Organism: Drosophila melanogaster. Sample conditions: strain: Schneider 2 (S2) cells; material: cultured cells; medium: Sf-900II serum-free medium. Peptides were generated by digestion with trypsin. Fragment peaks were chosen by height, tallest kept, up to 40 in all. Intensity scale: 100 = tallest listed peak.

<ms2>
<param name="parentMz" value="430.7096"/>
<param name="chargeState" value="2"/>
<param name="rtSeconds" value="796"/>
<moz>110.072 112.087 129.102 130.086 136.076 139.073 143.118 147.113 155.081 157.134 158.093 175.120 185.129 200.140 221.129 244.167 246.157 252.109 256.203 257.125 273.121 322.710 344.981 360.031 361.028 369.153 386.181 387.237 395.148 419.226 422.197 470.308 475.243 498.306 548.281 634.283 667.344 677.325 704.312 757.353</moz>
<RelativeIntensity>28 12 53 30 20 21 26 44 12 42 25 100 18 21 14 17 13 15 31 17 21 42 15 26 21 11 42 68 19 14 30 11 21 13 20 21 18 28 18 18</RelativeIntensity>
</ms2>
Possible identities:
  RGGDWNR (confidence 85%)
Molecular formula: C35H53N15O11 | Calculated monoisotopic mass: 859.4049 Da | Precursor error: -0.3 ppm | Intensity explained: 25% | Bonds covered: 3 of 6 | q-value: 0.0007 | Order taken from the database: G2-D4, W5-N6
Interpreted peaks: y1 at 175.120 | y3 at 475.243 | y6 at 704.312 | b4 at 386.181 | y1-NH3 at 158.093 | b4-NH3 at 369.153 | precursor-NH3++ at 422.197 | R-NH3 immonium at 112.087